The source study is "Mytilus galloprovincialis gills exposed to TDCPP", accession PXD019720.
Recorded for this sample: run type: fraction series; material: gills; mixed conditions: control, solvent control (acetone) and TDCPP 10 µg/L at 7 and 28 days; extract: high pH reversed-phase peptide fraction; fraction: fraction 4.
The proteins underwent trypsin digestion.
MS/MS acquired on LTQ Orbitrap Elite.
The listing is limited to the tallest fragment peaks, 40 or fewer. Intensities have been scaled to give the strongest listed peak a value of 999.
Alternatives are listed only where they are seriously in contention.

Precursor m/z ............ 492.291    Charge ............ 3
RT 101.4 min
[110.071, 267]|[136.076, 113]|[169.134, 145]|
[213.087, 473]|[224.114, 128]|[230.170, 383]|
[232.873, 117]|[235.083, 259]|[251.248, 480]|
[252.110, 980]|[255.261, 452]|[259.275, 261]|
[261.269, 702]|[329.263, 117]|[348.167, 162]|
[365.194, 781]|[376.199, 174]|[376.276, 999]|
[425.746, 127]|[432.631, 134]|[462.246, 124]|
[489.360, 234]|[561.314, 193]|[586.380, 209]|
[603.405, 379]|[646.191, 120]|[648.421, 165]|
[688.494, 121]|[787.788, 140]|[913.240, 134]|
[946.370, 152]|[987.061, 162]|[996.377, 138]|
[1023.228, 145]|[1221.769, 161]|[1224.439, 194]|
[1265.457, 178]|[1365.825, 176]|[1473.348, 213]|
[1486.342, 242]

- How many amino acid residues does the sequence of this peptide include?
  The peptide has 11 residues.

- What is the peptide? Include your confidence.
  NHLPVPDVNLK(tmt) (confidence 0.99)

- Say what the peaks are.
  110.071 immonium H, 213.087 internal PD, 224.114 a2+, 230.170 intact tag, 235.083 b2-NH3+, 252.110 b2+, 348.167 b3-NH3+, 365.194 b3+, 376.276 y1+, 462.246 b4+, 489.360 y2+, 561.314 b5+, 586.380 y3-NH3+, 603.405 y3+

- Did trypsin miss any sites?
  It has none.